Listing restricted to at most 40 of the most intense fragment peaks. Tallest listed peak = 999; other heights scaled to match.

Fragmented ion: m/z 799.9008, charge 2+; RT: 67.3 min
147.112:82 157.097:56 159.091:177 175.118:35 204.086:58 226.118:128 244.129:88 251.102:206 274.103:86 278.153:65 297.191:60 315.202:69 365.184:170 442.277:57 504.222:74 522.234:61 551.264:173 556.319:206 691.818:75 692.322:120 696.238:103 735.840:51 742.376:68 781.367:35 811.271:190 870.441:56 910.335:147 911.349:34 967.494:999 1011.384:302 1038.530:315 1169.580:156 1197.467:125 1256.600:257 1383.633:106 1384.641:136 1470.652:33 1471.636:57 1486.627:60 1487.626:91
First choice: VGSVSMAPQADNPLGR
Posterior probability: 99%
Mods: none
Formula: C66H111N21O23S
Intensity explained: 45%
Cleavages seen: 11 of 15
Species: Rattus norvegicus
Residues whose order the peaks leave open: V1-G2, A10-D11, P13-G15
What each peak is:
147.112 82 none
157.097 56 b2
159.091 177 none
175.118 35 y1
204.086 58 none
226.118 128 b3-H2O
244.129 88 b3
251.102 206 none
274.103 86 none
278.153 65 none
297.191 60 none
315.202 69 none
365.184 170 none
442.277 57 y4
504.222 74 none
522.234 61 none
551.264 173 none
556.319 206 y5
691.818 75 none
692.322 120 none
696.238 103 none
735.840 51 none
742.376 68 y7
781.367 35 none
811.271 190 none
870.441 56 y8
910.335 147 none
911.349 34 none
967.494 999 y9
1011.384 302 none
1038.530 315 y10
1169.580 156 y11
1197.467 125 none
1256.600 257 y12
1383.633 106 none
1384.641 136 none
1470.652 33 none
1471.636 57 none
1486.627 60 none
1487.626 91 none

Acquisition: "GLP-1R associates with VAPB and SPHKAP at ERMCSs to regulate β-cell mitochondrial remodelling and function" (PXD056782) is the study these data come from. The material is from Rattus norvegicus. Recorded for this sample: material: beta cell line (insulinoma cells); extract: anti-FLAG co-immunoprecipitate, on-bead tryptic digest. Proteins were cut into peptides with trypsin. Mass spectrometer Q Exactive, fragmentation HCD.